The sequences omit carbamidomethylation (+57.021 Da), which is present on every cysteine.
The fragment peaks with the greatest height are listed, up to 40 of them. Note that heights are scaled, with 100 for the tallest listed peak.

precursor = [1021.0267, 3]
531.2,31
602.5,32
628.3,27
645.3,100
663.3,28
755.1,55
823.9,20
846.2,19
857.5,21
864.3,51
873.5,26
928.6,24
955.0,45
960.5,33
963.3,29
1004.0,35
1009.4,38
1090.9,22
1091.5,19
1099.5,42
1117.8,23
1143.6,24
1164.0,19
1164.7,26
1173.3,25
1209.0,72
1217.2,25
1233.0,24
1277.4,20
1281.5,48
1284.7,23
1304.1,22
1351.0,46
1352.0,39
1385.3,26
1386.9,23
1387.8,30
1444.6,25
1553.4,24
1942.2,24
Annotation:
m/z 531.2: y6
m/z 645.3: y7 +N
m/z 873.5: y9 +DL
m/z 755.1: y14++
m/z 960.5: y17++ +DS(+79.97)E
m/z 1099.5: y19++ +YD
m/z 1164.0: y20++ +E
m/z 864.3: b7
m/z 1553.4: b12
m/z 1209.0: b19++
m/z 1386.9: b23++
m/z 628.3: y7-NH3
m/z 846.2: b7-H2O
m/z 1143.6: b18-H2O++
m/z 1217.2: b20-H3PO4++
m/z 1090.9: y19-NH3++ or y19-H2O++
m/z 1277.4: y22-NH3++ or y22-H2O++
Peptide candidates:
1. M(+15.99)DVEEDEYDDS(+79.97)EFEDDEDLNNGAGGR (likely)
2. M(+15.99)DVEEDEY(+79.97)DDSEFEDDEDLNNGAGGR (long shot)
Too few site-determining ions to place the modification firmly.
Measured neutral mass: 3060.058 Da

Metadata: Experimental condition: organism: Chlamydomonas reinhardtii; material: cells; genotype: tar1-1 mutant; medium: photoautotrophic, nitrogen-deficient, air with 5% CO2. Peptides were produced with trypsin as the protease. These spectra were measured on LTQ Orbitrap. MS2 resolution: low (0.5 m/z tolerance).